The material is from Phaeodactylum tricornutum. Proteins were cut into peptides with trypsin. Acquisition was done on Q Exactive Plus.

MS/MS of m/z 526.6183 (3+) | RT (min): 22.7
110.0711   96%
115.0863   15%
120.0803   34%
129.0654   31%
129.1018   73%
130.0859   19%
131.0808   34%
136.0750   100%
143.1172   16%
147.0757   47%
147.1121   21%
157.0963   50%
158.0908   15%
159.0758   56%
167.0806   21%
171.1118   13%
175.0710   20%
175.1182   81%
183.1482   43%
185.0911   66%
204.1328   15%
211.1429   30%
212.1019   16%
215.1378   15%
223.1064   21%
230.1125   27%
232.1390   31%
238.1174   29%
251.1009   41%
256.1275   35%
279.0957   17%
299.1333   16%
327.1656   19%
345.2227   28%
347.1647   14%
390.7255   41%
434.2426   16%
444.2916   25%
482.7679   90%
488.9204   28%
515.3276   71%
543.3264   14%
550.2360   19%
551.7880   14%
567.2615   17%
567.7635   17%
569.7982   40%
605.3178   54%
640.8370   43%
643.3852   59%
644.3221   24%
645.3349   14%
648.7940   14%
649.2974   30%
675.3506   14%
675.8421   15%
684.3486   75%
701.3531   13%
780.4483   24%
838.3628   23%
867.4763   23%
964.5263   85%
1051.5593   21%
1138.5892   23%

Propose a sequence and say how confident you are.
1) LPSAASSPSHQAVIGR [99%]

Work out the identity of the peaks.
110.0711 → immonium H
482.7679 → y9 2+
964.5263 → y9
175.1182 → y1
684.3486 → y14 2+
515.3276 → y5
185.0911 → int(PS)
643.3852 → y6
159.0758 → int(SA)
605.3178 → y12 2+
157.0963 → int(PS-CO)
147.0757 → int(SS-CO)
183.1482 → a2
640.8370 → y13 2+
390.7255 → y7 2+
569.7982 → y11 2+
256.1275 → int(PSA)
131.0808 → int(SA-CO)
232.1390 → y2
211.1429 → b2
238.1174 → int(PSA-H2O)
345.2227 → y3
488.9204 → y15 3+
230.1125 → int(SAA)
444.2916 → y4
780.4483 → y7
867.4763 → y8
1138.5892 → y11
167.0806 → int(PS-H2O)
1051.5593 → y10
175.0710 → int(SS)
327.1656 → int(PSAA)
143.1172 → int(AV-CO)
434.2426 → y8 2+
212.1019 → int(SAA-H2O)
675.8421 → y14-NH3 2+
158.0908 → y1-NH3
675.3506 → y14-H2O 2+
171.1118 → int(AV)